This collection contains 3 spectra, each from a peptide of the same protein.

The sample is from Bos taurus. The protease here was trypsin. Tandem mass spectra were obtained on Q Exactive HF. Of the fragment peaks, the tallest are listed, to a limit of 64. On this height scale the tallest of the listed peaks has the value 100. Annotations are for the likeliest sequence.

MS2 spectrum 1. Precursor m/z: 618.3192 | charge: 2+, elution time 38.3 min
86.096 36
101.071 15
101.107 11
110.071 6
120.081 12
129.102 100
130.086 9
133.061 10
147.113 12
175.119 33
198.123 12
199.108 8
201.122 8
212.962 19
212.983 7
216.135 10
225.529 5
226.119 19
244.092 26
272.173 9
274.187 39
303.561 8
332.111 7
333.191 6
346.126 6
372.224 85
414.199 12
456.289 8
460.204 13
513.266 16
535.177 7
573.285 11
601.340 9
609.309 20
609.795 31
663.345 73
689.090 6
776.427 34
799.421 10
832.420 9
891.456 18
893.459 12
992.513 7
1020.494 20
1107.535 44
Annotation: 663.345 -> y5, 1107.535 -> y9, 274.187 -> y2, 86.096 -> immonium L/I, 776.427 -> y6, 175.119 -> y1, 609.795 -> p-NH3++, 1020.494 -> y8, 609.309 -> p-H2O++, 891.456 -> y7, 460.204 -> b4, 198.123 -> b2-H2O, 573.285 -> b5, 101.107 -> a1, 216.135 -> b2, 199.108 -> b2-NH3, 332.111 -> internal-SED
Possible peptides: {"KSEDLPYEVR": "99%"}

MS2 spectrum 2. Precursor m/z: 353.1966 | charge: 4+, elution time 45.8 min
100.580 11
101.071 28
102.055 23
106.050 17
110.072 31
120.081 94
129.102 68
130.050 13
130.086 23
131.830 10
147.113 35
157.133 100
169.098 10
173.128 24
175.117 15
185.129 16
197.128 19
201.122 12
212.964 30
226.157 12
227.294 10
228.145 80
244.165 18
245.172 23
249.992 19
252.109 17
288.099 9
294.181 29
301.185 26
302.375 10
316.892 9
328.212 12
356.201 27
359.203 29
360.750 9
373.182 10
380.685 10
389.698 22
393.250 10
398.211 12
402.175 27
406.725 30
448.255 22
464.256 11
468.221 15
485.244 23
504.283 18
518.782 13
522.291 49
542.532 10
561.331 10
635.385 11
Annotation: 120.081 -> immonium F, 228.145 -> b2, 129.102 -> y1-H2O, 147.113 -> y1, 110.072 -> immonium H, 406.725 -> y7++, 101.071 -> immonium Q, 356.201 -> b3, 301.185 -> y3, 102.055 -> immonium E, 485.244 -> b4, 130.086 -> y1-NH3, 448.255 -> y4, 244.165 -> y2, 468.221 -> b4-NH3, 518.782 -> y9-H2O++, 226.157 -> y2-H2O, 398.211 -> y7-NH3++, 328.212 -> a3, 561.331 -> y5
Possible peptides: {"RAQEINHLFGPK": "99%"}

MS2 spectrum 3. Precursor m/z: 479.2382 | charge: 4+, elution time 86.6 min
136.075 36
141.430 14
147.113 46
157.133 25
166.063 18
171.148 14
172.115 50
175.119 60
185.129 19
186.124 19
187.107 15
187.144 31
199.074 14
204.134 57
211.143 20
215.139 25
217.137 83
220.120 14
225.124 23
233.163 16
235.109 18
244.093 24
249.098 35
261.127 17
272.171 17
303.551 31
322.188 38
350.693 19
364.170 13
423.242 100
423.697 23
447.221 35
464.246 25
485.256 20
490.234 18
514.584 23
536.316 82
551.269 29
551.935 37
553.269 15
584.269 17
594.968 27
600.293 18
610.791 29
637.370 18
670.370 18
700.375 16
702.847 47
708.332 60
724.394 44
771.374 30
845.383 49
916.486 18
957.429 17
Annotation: 217.137 -> a2, 708.332 -> y6, 204.134 -> y2, 845.383 -> y7, 702.847 -> y12++, 147.113 -> y1, 322.188 -> internal-HAL, 447.221 -> y4, 771.374 -> y13++, 610.791 -> y10++, 594.968 -> y15+++, 514.584 -> y13+++, 186.124 -> y2-H2O, 187.107 -> y2-NH3, 553.269 -> y9++
Possible peptides: {"MIQHALDFIHNFNEGK": "99%"}

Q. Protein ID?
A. Aspartoacylase (ASPA, P46446).

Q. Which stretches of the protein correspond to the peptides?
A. KSEDLPYEVR (82-91), RAQEINHLFGPK (92-103), MIQHALDFIHNFNEGK (198-213).

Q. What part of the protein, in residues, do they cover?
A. The protein has 313 residues and they cover 38 of them (12%).